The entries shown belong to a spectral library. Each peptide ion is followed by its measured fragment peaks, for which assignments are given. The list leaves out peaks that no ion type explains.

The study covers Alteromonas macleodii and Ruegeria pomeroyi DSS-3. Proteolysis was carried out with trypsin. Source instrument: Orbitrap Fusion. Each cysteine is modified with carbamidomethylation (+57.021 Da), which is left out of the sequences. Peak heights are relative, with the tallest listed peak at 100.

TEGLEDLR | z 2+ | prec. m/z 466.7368
158.09	5	y(1)-NH3
159.08	5	int. EG-CO
171.11	4	int. GL
175.12	20	y(1)
187.07	4	int. EG
203.10	79	a(2)
213.09	4	b(2)-H2O
231.10	31	b(2)
243.13	2	int. LE
245.08	2	int. ED
270.11	5	b(3)-H2O
271.18	6	y(2)-NH3
288.12	15	b(3)
288.20	94	y(2)
358.16	2	int. LED
386.20	2	y(3)-NH3
403.23	13	y(3)
415.18	4	int. GLED
514.26	4	y(4)-H2O
532.27	17	y(4)
645.36	9	y(5)
685.35	3	y(6)-NH3
702.38	100	y(6)
813.41	5	y(7)-H2O
831.42	10	y(7)
Estimated confidence: firm, 99%

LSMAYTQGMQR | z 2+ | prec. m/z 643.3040
158.09	10	y(1)-NH3
173.13	24	a(2)
175.12	87	y(1)
183.11	11	b(2)-H2O
201.12	55	b(2)
290.12	20	int. SMA
303.18	8	y(2)
314.15	35	b(3)-H2O
332.16	10	b(3)
403.20	7	b(4)
491.24	37	y(4)
619.30	30	y(5)
720.34	100	y(6)
866.39	8	y(7)-NH3
883.41	100	y(7)
954.45	81	y(8)
1085.49	24	y(9)
1172.53	37	y(10)
Estimated confidence: firm, 99%

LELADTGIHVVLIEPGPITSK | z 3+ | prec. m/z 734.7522
215.14	94	a(2)
234.14	7	y(2)
243.13	100	b(2)
284.12	14	int. EPG
300.16	8	int. LAD
335.19	21	y(3)
350.20	5	y(7)^2
356.22	8	b(3)
545.33	8	y(5)
699.40	63	y(7)
810.43	19	y(8)-H2O
828.45	13	y(8)
924.01	7	y(18)^2
941.52	15	y(9)
980.55	14	y(19)^2
1054.62	17	y(10)
1148.63	6	b(11)
1153.68	24	y(11)
1252.75	5	y(12)
1261.72	6	b(12)
Estimated confidence: firm, 99%